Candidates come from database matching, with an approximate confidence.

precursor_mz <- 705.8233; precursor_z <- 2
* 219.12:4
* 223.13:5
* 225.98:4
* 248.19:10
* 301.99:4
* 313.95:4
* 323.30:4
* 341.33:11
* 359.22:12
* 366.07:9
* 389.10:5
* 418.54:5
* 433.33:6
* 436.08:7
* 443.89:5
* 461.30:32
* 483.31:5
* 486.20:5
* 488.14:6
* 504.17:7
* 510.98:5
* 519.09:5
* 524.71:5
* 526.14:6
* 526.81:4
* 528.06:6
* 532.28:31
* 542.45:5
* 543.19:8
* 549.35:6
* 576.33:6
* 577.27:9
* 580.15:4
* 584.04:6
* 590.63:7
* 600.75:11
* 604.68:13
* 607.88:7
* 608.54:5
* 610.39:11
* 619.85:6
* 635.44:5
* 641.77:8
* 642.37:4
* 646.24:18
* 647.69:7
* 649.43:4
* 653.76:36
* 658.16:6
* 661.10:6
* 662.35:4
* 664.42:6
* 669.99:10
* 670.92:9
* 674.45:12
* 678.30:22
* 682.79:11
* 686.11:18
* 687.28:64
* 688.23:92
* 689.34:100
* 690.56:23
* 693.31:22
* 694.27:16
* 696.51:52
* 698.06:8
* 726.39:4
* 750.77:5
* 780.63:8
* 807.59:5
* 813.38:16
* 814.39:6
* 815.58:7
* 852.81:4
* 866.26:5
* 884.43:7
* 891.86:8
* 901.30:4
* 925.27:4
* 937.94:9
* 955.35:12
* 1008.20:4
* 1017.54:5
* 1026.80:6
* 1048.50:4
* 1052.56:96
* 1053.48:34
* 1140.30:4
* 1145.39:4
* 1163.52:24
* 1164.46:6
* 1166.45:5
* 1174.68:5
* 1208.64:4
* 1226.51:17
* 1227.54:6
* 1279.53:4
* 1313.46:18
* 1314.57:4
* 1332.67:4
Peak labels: 248.19 = y2 +TK, 726.39 = y6, 813.38 = y7 +S, 884.43 = y8 +A, 955.35 = y9 +A, 1052.56 = y10 +P, 1226.51 = y12 +SS, 1313.46 = y13 +S, 359.22 = b4, 901.30 = b10, 1048.50 = b11 +F, 1163.52 = b12 +D, 1208.64 = y12-H2O, 341.33 = b4-H2O, 696.51 = prec-H2O++, 1053.48 = y10 M+1, 1164.46 = b12 M+1, 1227.54 = y12 M+1, 1314.57 = y13 M+1
Candidates, best first:
* PSSSPAASESFDTK: almost certain
Chemical formula: C59H91N15O25
Precursor mass error: +0.7 ppm
Species: Ceratopteris richardii
Measured neutral mass: 1409.632 Da
Termini: one end was not made by the enzyme
Stretches of unproven order: E9-S10, T13-K14

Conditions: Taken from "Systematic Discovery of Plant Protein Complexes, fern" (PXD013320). In terms of species, the sample is from Ceratopteris richardii. The sample: run type: fraction series; material: frond extract; extract: native extract, size exclusion chromatography. Protease used: trypsin. Tandem mass spectra were obtained on Orbitrap Fusion. Fragment masses are of low resolution, good to about 0.5 m/z.